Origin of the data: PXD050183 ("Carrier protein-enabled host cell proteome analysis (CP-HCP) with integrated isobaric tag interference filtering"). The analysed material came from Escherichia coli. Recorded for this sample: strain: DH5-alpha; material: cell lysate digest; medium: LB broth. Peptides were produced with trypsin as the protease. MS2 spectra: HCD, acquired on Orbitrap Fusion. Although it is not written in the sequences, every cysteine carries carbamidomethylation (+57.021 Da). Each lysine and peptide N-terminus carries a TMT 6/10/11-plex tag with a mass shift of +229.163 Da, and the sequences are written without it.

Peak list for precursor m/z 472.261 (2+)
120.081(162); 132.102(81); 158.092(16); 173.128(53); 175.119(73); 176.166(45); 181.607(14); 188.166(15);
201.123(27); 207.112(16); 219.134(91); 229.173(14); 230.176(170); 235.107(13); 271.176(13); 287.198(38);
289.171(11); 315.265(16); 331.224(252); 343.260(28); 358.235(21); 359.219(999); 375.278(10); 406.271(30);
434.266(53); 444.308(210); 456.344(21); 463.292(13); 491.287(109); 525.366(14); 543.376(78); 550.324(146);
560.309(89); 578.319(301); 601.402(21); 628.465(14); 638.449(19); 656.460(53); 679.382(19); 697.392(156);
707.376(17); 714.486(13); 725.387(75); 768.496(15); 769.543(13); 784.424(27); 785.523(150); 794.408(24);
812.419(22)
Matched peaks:
132.102 → y1
219.134 → y2
287.198 → b1
434.266 → b2
491.287 → b3
578.319 → b4
725.387 → b5
812.419 → b6
201.123 → y2-H2O
560.309 → b4-H2O
707.376 → b5-H2O
794.408 → b6-H2O
406.271 → a2
463.292 → a3
550.324 → a4
697.392 → a5
784.424 → a6
120.081 → imm(F)
Plausible peptides:
- GFGSFSL: 98%
Theoretical neutral mass: 942.5014 Da | Matched intensity: 38% | Bond coverage: 6 of 6 | From protein: Integration host factor subunit beta (ihfB, P0A6Y3) | Precursor neutral mass: 942.507 Da